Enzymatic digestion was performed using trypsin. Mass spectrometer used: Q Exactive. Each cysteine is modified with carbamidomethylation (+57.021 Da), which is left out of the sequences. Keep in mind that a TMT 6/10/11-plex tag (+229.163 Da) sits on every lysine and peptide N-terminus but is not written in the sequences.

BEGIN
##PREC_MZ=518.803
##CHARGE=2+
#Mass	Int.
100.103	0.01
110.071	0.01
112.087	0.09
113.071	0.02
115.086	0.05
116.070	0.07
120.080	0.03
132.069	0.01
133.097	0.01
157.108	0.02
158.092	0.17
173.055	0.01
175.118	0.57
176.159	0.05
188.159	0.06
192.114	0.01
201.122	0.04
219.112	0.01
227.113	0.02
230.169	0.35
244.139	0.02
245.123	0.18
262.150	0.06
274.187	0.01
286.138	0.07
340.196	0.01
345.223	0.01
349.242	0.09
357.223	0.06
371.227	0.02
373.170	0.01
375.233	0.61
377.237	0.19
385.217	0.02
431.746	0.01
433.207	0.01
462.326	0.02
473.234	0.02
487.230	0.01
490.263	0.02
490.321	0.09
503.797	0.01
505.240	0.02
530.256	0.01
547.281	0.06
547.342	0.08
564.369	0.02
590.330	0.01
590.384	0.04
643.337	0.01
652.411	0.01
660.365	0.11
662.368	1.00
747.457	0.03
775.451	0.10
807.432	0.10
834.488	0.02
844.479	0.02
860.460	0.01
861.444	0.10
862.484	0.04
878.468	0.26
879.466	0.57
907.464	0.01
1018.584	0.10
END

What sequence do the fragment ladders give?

From precursor m/z 518.803 and charge 2+, the neutral mass comes to 1035.591 Da.

y series, read from the C-terminus, starting from water plus a proton (19.018):
y1 175.118: +156.100 = R
y2 262.150: +87.032 = S
y3 375.233: +113.083 = L/I
y4 490.263: +115.030 = D
y5 547.281: +57.018 = G
y6 660.365: +113.084 = L/I
End of the y ladder to MH+: 376.23 = F with the terminal +229.16

From a start of one proton (1.007), the b ions read from the N-terminal end:
b1 377.237: +376.230 = F with the terminal +229.16
b2 490.321: +113.084 = L/I
b3 547.342: +57.021 = G
b4 662.368: +115.026 = D
b5 775.451: +113.083 = L/I
b6 862.484: +87.033 = S
Step from the final b ion to the whole peptide (MH+ - H2O): 156.10 = R

The peptide in the match is FLGDISR, at 1035.592 Da by calculation. These steps cannot tell L from I.

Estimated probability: 0.99
Fragment matches:
y1: 175.118
y2: 262.150
y3: 375.233
y4: 490.263
y5: 547.281
y6: 660.365
b1: 377.237
b2: 490.321
b3: 547.342
b4: 662.368
b5: 775.451
b6: 862.484
y1-H2O: 157.108
y1-NH3: 158.092
y2-H2O: 244.139
y2-NH3: 245.123
y3-H2O: 357.223
y4-NH3: 473.234
y5-NH3: 530.256
y6-NH3: 643.337
b6-H2O: 844.479
a1: 349.242
a2: 462.326
a5: 747.457
a6: 834.488
int GD: 173.055
int IS: 201.122
int LGD: 286.138
int GDIS: 373.170
immonium R-NH3: 112.087
immonium F: 120.080
intact tag: 230.169